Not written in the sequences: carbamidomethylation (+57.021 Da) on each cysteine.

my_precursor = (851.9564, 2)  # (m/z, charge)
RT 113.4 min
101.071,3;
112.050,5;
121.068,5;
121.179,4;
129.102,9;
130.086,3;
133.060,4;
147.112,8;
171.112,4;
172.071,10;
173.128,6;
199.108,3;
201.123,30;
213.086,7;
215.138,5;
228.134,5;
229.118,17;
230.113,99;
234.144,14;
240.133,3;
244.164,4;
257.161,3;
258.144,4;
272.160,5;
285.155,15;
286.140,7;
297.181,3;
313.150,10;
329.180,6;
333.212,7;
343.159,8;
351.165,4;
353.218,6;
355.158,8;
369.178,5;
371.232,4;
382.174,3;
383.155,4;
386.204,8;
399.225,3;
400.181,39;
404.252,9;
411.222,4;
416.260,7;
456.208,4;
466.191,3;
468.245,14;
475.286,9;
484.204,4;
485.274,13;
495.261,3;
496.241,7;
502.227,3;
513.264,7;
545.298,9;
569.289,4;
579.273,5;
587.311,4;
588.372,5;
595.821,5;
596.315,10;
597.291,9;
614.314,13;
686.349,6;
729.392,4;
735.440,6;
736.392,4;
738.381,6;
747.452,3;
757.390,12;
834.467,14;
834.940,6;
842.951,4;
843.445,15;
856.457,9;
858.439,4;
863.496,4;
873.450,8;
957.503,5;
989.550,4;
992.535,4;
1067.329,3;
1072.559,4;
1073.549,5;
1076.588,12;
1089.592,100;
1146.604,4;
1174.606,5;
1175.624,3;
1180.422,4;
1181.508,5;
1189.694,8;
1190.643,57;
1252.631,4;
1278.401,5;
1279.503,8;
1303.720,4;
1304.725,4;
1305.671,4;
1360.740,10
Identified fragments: 147.112: y1 +K, 234.144: y2 +S, 333.212: y3 +V, 404.252: y4 +A, 475.286: y5 +A, 588.372: y6 +L, 735.440: y7 +F, 863.496: y8 +Q, 992.535: y9 +E, 1089.592: y10 +P, 545.298: y10^2+, 1190.643: y11 +T, 595.821: y11^2+, 1303.720: y12 +L, 1360.740: y13 +G, 229.118: b2 +DL, 343.159: b3 +N, 400.181: b4 +G, 513.264: b5 +L, 614.314: b6 +T, 129.102: y1-18, 130.086: y1-17, 1072.559: y10-17, 587.311: y11-17^2+, 382.174: b4-18, 383.155: b4-17, 495.261: b5-18, 496.241: b5-17, 597.291: b6-17, 201.123: a2, 485.274: a5, 842.951: precursor-18^2+, 843.445: precursor-17^2+, 171.112: internal-GL, 172.071: internal-NG, 199.108: internal-TP, 215.138: internal-LT, 228.134: internal-LN, 240.133: internal-AVS-18, 258.144: internal-AVS, 272.160: internal-GLT, 285.155: internal-LNG, 329.180: internal-AAVS, 355.158: internal-PEQ, 386.204: internal-NGLT, 456.208: internal-TPEQ, 502.227: internal-PEQF, 686.349: internal-PEQFLA, 101.071: Q immonium, 1304.725: y12 iso1
Top hit: DLNGLTPEQFLAAVSK [confident]
Mods: none; Calculated monoisotopic mass: 1701.8938 Da; Share of listed intensity explained: 59%; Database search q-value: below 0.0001; Neutral mass: 1701.898 Da

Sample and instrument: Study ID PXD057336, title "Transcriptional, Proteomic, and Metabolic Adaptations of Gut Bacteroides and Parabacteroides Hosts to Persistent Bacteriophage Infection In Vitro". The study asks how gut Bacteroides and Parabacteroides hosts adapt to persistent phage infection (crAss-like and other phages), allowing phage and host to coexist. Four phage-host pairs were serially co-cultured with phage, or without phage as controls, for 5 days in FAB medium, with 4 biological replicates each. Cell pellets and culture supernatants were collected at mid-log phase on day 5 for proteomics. The sample was digested using trypsin. The instrument in this experiment was Orbitrap Exploris 480; ions were fragmented by HCD.